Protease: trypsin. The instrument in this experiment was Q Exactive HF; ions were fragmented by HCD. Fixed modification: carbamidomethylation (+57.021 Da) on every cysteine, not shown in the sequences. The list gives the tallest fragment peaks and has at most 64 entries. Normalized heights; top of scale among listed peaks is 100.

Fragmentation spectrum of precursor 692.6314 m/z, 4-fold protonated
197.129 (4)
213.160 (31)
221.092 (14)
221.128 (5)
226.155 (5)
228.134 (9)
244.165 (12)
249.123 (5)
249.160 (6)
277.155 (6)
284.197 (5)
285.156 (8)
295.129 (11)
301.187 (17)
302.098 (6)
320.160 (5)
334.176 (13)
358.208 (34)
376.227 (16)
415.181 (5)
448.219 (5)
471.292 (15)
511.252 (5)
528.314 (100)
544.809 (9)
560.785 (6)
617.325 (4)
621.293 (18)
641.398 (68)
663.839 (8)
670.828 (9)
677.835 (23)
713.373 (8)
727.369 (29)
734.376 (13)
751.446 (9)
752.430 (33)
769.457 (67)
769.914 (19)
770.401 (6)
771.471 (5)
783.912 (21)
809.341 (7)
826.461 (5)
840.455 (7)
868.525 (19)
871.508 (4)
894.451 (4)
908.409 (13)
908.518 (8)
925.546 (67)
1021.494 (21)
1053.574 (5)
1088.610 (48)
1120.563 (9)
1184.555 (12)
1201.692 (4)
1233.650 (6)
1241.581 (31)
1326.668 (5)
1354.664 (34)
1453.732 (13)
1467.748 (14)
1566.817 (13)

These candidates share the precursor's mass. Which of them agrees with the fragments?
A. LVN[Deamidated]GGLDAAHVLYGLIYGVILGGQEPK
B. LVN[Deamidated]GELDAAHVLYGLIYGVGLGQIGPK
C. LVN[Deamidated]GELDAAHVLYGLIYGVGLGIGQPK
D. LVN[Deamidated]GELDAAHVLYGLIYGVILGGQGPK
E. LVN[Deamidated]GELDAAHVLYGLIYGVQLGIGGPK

E. How many b and y ions does each candidate match? 2 for A, 20 for B, 19 for C, 20 for D and 24 for E.

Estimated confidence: 90%
Peak assignments:
ion	m/z
b2	213.160
internal-YG	221.092
y2-H2O	226.155
internal-VQ	228.134
y2	244.165
internal-LY-CO	249.160
internal-LY	277.155
internal-GLI	284.197
internal-GVQ	285.156
y3	301.187
internal-N[Deamidated]GE	302.098
internal-YGV	320.160
internal-LYG	334.176
y4	358.208
internal-N[Deamidated]GEL	415.181
internal-YGVQ	448.219
y5	471.292
b10++	511.252
y6	528.314
y11++	544.809
b11++	560.785
b12++	617.325
y7	641.398
b14++	727.369
y8-NH3	752.430
y8	769.457
b15++	783.912
b16++	840.455
y9	868.525
y10-NH3	908.518
y10	925.546
b10	1021.494
y11	1088.610
b11	1120.563
y12	1201.692
b12	1233.650
b14	1453.732
b15	1566.817